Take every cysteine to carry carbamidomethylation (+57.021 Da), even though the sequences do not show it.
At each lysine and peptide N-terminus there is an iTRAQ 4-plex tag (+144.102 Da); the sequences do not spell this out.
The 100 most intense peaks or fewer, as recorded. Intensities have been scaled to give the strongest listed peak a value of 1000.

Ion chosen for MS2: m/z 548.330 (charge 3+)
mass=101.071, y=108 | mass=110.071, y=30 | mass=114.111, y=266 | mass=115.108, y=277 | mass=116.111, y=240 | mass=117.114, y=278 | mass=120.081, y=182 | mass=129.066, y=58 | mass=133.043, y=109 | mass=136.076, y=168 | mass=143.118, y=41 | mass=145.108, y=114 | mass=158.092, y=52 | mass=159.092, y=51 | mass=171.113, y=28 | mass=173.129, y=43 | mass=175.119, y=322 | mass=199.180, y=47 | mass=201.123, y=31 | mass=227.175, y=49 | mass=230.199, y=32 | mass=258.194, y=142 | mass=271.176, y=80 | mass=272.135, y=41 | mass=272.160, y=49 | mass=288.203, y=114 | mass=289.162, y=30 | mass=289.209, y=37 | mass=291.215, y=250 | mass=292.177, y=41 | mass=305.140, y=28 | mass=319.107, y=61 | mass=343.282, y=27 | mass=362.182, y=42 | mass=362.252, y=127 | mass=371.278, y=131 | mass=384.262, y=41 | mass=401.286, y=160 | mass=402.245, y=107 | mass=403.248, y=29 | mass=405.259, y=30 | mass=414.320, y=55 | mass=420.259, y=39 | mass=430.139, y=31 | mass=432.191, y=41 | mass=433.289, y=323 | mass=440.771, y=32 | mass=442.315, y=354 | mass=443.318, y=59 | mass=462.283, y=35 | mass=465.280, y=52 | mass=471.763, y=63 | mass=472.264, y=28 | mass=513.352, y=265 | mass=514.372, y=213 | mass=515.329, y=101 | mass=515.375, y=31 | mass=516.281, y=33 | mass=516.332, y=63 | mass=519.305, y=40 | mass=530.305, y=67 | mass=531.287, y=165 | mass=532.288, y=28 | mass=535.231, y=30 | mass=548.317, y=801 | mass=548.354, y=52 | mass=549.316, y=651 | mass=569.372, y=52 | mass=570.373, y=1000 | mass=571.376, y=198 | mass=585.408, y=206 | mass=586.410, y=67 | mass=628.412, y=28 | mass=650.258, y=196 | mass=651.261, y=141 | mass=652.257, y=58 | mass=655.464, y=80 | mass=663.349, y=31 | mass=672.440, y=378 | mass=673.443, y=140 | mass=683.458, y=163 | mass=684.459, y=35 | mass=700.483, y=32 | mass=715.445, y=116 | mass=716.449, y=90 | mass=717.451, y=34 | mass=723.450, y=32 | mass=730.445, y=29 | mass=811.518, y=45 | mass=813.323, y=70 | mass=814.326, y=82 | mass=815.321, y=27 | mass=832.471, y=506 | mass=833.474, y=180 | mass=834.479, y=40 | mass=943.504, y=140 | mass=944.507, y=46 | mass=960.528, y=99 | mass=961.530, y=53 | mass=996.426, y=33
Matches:
  LLAAGLQCSALLLR, very high, 99%
Modifications: only the fixed ones; Molecular formula: C70[13C]3H131N20[15N]O19S; Matched intensity: 60%; Bonds covered: 13 of 13; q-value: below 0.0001; Organism: Mus musculus; Measured neutral mass: 1641.968 Da
Peak annotations:
| m/z | ion |
|---|---|
| 175.119 | y1 |
| 288.203 | y2 |
| 401.286 | y3 |
| 514.372 | y4 |
| 585.408 | y5 |
| 672.440 | y6 |
| 832.471 | y7 |
| 960.528 | y8 |
| 258.194 | b1 |
| 371.278 | b2 |
| 442.315 | b3 |
| 513.352 | b4 |
| 570.373 | b5 |
| 683.458 | b6 |
| 811.518 | b7 |
| 158.092 | y1-NH3 |
| 271.176 | y2-NH3 |
| 384.262 | y3-NH3 |
| 943.504 | y8-NH3 |
| 471.763 | y8-H2O++ |
| 230.199 | a1 |
| 343.282 | a2 |
| 414.320 | a3 |
| 655.464 | a6 |
| 129.066 | int. AG |
| 143.118 | int. GL-CO |
| 171.113 | int. GL |
| 199.180 | int. LL-CO |
| 227.175 | int. LL |
| 272.160 | int. SAL |
| 319.107 | int. CSA |
| 432.191 | int. CSAL |
| 101.071 | imm Q |
| 133.043 | imm C(cam) |
| 145.108 | whole tag |
| 114.111 | reporter |
| 115.108 | reporter |
| 116.111 | reporter |
| 117.114 | reporter |
| 289.209 | y2 isotope |
| 443.318 | b3 isotope |
| 472.264 | y8-H2O++ isotope |
| 515.375 | y4 isotope |
| 571.376 | b5 isotope |
| 586.410 | y5 isotope |
| 673.443 | y6 isotope |
| 684.459 | b6 isotope |
| 833.474 | y7 isotope |
| 834.479 | y7 2nd isotope |
| 944.507 | y8-NH3 isotope |
| 961.530 | y8 isotope |

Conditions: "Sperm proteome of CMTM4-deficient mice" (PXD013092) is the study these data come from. This one is from Mus musculus. The sample: material: sperm; itraq mix: Cmtm4 knockout and wild type. Cleavage enzyme: trypsin. MS used: Q Exactive.